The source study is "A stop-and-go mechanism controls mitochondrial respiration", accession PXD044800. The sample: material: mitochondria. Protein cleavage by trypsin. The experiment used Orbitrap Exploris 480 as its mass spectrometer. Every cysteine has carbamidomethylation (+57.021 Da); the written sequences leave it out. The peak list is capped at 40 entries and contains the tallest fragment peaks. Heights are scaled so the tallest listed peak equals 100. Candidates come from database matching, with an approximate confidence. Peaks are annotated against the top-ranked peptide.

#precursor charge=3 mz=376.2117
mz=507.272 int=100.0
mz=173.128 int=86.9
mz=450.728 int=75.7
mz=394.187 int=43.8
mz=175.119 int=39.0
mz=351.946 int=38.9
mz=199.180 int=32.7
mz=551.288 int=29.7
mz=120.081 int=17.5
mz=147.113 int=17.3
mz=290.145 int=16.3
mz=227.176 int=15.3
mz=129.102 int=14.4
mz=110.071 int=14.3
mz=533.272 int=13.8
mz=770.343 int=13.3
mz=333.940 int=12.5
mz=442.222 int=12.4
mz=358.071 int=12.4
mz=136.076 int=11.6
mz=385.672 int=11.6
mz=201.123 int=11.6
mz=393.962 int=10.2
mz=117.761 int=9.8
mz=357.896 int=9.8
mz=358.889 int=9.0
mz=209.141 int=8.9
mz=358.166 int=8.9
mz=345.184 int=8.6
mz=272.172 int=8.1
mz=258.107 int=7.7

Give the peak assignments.
175.12,y1
199.18,a2
227.18,b2
290.15,y2
385.67,y6-NH3^2+
394.19,y6^2+
450.73,y7^2+
507.27,y8^2+
770.34,y6-NH3

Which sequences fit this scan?
ILLPRDEDR - almost certain

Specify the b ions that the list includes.
b2.

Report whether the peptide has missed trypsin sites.
No cut occurred after R5, so the count is 1.